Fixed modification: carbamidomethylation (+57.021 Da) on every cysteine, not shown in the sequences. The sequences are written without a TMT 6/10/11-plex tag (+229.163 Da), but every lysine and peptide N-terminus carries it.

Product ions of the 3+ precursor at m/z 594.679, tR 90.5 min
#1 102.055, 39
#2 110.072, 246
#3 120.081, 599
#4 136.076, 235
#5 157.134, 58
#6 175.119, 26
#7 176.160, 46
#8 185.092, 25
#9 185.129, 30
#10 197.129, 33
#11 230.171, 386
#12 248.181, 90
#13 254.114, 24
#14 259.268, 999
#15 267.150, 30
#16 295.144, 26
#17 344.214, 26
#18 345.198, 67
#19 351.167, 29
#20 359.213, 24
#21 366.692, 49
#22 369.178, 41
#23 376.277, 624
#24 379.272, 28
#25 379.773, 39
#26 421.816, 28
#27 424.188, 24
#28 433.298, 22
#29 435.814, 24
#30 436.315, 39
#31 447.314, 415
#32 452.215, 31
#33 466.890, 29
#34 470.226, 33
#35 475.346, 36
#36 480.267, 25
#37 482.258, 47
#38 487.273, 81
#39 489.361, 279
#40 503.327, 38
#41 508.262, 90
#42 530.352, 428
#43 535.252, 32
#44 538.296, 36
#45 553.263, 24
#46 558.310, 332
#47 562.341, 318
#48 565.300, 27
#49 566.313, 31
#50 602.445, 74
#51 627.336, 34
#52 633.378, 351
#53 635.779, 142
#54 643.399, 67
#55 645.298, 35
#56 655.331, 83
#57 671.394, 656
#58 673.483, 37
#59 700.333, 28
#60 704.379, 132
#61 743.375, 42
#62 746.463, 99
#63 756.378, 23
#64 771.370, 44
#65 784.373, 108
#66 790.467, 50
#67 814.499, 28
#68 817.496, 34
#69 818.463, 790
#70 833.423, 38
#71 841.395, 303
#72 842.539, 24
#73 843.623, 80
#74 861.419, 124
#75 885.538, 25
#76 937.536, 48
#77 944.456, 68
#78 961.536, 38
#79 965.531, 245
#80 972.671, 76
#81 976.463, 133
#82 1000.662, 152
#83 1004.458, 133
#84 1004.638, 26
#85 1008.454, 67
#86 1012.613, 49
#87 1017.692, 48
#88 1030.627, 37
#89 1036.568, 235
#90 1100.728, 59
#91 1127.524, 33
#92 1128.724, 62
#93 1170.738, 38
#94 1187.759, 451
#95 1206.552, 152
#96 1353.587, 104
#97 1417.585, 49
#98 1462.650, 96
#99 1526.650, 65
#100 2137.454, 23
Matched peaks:
376.277  y1 +K
447.314  y2 +A
562.341  y3 +N[Deamidated]
633.378  y4 +A
746.463  y5 +I
817.496  y6 +A
359.213  b1 +E
487.273  b2 +Q
558.310  b3 +A
671.394  b4 +I
818.463  b5 +F
965.531  b6 +F
1036.568  b7 +A
643.399  a4
790.467  a5
937.536  a6
102.055  immonium E
120.081  immonium F
230.171  cleaved tag
Peptide call: EQAIFFAIAN[Deamidated]AK [very strong, 99%]
Molecular formula: C78[13C]8H134N16[15N]2O22
Monoisotopic mass: 1781.0129 Da
Intensity explained: 44%
Protein: UDP-N-acetylmuramoyl-L-alanyl-D-glutamate--2,6-diaminopimelate ligase (murE, Q03523)
Species: Bacillus subtilis
Observed mass: 1781.015 Da
Order not shown by the fragments: none

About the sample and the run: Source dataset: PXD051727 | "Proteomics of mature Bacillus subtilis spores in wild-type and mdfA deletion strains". In terms of species, the sample is from Bacillus subtilis PY79. Protease used: trypsin. The data come from Orbitrap Fusion.